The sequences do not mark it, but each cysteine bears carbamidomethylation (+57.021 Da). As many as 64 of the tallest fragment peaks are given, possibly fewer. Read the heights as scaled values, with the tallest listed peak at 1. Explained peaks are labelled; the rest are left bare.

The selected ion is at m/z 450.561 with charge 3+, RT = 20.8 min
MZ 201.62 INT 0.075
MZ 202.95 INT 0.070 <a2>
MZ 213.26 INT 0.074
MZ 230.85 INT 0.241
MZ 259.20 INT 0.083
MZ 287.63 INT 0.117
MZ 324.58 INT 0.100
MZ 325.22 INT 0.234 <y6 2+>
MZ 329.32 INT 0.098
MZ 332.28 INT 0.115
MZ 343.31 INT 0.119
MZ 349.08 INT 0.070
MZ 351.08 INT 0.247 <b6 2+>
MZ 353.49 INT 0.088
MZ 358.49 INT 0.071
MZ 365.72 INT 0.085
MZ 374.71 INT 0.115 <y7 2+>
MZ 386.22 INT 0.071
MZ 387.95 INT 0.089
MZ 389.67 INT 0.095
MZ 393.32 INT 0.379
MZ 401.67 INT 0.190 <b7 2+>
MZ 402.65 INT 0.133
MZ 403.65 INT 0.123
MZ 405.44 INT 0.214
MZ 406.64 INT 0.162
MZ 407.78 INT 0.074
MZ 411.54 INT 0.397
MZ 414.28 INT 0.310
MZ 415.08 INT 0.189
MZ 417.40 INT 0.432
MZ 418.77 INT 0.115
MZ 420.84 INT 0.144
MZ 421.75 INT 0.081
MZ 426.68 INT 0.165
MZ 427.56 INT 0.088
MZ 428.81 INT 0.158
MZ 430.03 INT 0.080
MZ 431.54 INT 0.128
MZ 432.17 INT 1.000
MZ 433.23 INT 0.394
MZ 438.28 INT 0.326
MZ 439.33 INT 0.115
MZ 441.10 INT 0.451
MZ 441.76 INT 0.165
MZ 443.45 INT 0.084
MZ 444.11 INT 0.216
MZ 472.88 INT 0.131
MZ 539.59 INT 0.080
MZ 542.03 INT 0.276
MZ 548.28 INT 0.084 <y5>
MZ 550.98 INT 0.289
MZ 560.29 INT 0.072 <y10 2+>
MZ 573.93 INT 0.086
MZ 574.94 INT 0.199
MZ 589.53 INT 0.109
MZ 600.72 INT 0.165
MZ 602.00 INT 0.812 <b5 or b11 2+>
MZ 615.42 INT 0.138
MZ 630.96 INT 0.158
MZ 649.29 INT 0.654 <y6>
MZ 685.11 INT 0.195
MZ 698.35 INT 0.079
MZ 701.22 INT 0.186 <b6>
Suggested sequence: MVEEIVTSEGQK
Reliability: 0.99
Alternatives: none
Elemental formula: C56H96N14O22S | Bond coverage: 4 of 11 | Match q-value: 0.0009 | From protein: Glutamate synthase (NADH) large subunit (C8U37_10539, A0A2T5IMV9) | Measured neutral mass: 1348.661 Da | Stretches of unproven order: M1-V2, E3-I5, S8-K12

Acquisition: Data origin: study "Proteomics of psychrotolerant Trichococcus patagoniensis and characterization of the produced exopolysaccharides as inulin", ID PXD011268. Organism(s): Trichococcus patagoniensis. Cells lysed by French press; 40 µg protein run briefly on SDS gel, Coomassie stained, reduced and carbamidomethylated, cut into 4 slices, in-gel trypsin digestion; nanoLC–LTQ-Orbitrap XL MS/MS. Experimental condition: strain: DSM 18806T; material: cells; treatment: growth at 30 °C; extract: French press lysate, in-gel tryptic digest; fraction: gel slice d. Enzyme used for proteolysis: trypsin. These are CID spectra. Expect fragment mass errors of up to 0.5 m/z.